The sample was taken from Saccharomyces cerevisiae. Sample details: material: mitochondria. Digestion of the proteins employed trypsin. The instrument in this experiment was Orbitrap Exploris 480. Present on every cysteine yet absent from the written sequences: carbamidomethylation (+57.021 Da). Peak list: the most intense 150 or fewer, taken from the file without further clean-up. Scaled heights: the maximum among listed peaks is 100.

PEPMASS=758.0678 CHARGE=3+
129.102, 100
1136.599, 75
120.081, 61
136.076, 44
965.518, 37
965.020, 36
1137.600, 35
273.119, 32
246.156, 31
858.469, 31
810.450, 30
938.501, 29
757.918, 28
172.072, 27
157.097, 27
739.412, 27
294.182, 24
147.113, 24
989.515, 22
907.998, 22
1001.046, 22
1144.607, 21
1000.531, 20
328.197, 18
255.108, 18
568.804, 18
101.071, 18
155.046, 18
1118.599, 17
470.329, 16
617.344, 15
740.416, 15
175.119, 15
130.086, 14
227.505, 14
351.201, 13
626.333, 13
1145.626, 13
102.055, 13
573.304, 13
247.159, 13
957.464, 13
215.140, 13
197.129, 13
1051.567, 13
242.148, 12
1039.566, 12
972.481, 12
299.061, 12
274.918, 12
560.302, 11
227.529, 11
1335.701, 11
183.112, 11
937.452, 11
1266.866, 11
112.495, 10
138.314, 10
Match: GNTANVLRYFPTQALNFAFK
Estimated confidence: tentative, 50%
Also possible: GNTANVIRYFPTQALNFAFK (tentative, 50%)
Mass alone cannot separate the I and L versions.
Precursor neutral mass: 2271.182 Da
Labelled peaks (best match): 129.102: y1-H2O, 1136.599: b10, 120.081: imm F, 136.076: imm Y, 965.518: y16²⁺ iso1, 965.020: y16²⁺, 1137.600: b10 iso1, 273.119: b3, 858.469: y14²⁺, 810.450: y7, 938.501: y8, 172.072: b2, 739.412: y6, 294.182: y2, 147.113: y1, 989.515: b9, 907.998: y15²⁺, 1000.531: y17²⁺, 255.108: b3-H2O, 568.804: b10²⁺, 101.071: imm Q, 155.046: b2-NH3, 1118.599: y10-H2O, 740.416: y6 iso1, 130.086: y1-NH3, 626.333: y5, 1039.566: y9, 972.481: b9-NH3, 560.302: y10-NH3²⁺, 183.112: y3²⁺